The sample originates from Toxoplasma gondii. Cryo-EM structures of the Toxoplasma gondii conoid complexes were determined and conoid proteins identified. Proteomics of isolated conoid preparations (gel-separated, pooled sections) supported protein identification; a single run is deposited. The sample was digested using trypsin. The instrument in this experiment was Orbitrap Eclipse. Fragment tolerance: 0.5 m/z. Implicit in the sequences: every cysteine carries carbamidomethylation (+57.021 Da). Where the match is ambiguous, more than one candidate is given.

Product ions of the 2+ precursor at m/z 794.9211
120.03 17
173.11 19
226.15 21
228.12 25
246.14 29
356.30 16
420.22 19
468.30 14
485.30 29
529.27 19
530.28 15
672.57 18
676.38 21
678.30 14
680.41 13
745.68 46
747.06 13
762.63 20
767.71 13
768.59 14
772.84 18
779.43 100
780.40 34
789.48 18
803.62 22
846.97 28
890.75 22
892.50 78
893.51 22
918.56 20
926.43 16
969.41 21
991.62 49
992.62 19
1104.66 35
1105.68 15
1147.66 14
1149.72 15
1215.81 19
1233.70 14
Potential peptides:
#1 INQELVLPFDASSR 0.99
Modifications: none
Chemical formula: C70H113N19O23
Theoretical neutral mass: 1587.8257 Da
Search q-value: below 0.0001
Protein: Uncharacterized protein (TGME49_257300, S8GBP5)
Residues whose order the peaks leave open: I1-N2, P8-D10, A11-R14
Assigned peaks: immonium F = 120.03, b2 = 228.12, b3 = 356.30, y4 = 420.22, b4-NH3 = 468.30, b4 = 485.30, y12-H2O++ = 672.57, b6-NH3 = 680.41, y7 = 779.43, y7 iso1 = 780.40, y8 = 892.50, y8 iso1 = 893.51, y9 = 991.62, y9 iso1 = 992.62, y10 = 1104.66, y10 iso1 = 1105.68, y11 = 1233.70